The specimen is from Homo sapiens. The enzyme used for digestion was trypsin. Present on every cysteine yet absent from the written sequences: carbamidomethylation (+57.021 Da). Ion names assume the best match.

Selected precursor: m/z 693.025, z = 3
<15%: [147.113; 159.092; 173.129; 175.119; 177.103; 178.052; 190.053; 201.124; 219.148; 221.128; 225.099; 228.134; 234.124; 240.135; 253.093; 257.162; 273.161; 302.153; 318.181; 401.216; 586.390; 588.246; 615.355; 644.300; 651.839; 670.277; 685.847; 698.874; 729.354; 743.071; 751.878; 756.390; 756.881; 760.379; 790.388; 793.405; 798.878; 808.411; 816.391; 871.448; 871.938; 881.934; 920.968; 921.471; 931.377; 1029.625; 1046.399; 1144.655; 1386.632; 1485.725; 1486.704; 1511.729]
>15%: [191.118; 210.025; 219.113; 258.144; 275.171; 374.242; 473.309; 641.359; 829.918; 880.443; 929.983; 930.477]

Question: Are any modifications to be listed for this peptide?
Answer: No.

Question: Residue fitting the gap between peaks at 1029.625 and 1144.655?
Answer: Gap of 115.030 observed, consistent with residue mass 115.027 for aspartate (D).

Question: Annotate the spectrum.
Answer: 147.113 = y1 +K, 275.171 = y2 +Q, 374.242 = y3 +V, 473.309 = y4 +V, 586.390 = y5 +I, 1029.625 = y9, 1144.655 = y10 +D, 641.359 = y11(2+) +H, 698.874 = y12(2+) +D, 756.390 = y13(2+) +D, 829.918 = y14(2+) +F, 880.443 = y15(2+) +T, 929.983 = y16(2+) +V, 219.113 = b2 +AF, 318.181 = b3 +V, 257.162 = y2-H2O, 258.144 = y2-NH3, 871.448 = y15-H2O(2+), 871.938 = y15-NH3(2+), 920.968 = y16-H2O(2+), 921.471 = y16-NH3(2+), 401.216 = b4-H2O, 191.118 = a2, 173.129 = internal VT-CO, 201.124 = internal VT, 225.099 = internal DH-CO, 228.134 = internal VQ, 253.093 = internal DH, 930.477 = y16(2+) isotope

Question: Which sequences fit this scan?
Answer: AFVTFDDHDTVDKIVVQK
Estimated probability: 0.99

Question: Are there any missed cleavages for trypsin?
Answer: 1, located after K13.